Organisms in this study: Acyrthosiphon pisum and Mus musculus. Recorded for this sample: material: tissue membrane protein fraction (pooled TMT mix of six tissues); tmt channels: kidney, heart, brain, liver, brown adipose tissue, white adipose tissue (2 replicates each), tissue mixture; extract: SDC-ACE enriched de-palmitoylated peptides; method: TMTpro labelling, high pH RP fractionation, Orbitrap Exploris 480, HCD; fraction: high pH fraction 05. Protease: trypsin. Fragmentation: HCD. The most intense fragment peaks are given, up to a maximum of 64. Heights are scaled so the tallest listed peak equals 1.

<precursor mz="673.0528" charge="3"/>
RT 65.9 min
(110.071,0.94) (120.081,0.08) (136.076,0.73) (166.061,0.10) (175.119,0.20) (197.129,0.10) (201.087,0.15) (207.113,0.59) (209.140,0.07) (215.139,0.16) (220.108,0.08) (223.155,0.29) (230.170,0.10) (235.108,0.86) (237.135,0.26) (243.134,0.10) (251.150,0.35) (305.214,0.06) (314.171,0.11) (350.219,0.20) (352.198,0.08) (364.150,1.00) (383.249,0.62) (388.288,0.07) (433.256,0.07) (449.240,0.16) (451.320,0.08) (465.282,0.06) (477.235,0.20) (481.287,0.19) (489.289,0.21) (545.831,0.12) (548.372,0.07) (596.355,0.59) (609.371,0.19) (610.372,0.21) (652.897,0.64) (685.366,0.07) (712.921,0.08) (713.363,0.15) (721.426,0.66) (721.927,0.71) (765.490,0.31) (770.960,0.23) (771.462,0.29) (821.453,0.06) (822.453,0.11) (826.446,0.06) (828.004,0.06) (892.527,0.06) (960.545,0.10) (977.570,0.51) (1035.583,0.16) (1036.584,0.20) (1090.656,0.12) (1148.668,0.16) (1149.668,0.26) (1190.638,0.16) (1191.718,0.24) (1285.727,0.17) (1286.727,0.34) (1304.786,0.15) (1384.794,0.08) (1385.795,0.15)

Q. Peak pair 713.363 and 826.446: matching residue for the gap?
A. The two peaks differ by 113.083; this matches leucine or isoleucine (L/I), residue mass 113.084.

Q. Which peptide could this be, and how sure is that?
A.
  YAEIVHLTLPDGTK[TMTpro]R, probability 99%

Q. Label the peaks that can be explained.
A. b3 at 364.150 | Imm-H at 110.071 | b2 at 235.108 | Imm-Y at 136.076 | y10++ isotope at 721.927 | y10++ at 721.426 | y9++ at 652.897 | y4++ at 383.249 | y8++ at 596.355 | a2 at 207.113 | y6 at 977.570 | int. HL at 251.150 | y4 at 765.490 | y11++ isotope at 771.462 | int. HL-CO at 223.155 | int. VH at 237.135 | y11++ at 770.960 | y6++ at 489.289 | b4 at 477.235 | y1 at 175.119 | int. IVH at 350.219 | int. LT at 215.139 | a4 at 449.240 | int. AE at 201.087 | y9 at 1304.786 | b6 at 713.363 | y7++ at 545.831 | y7 at 1090.656 | int. AEI at 314.171 | int. EI at 243.134 | y6-NH3 at 960.545 | int. LT-H2O at 197.129 | int. HLT at 352.198 | int. VH-CO at 209.140 | a6 at 685.366 | b7 at 826.446 | int. HLTL at 465.282 | cleaved tag at 305.214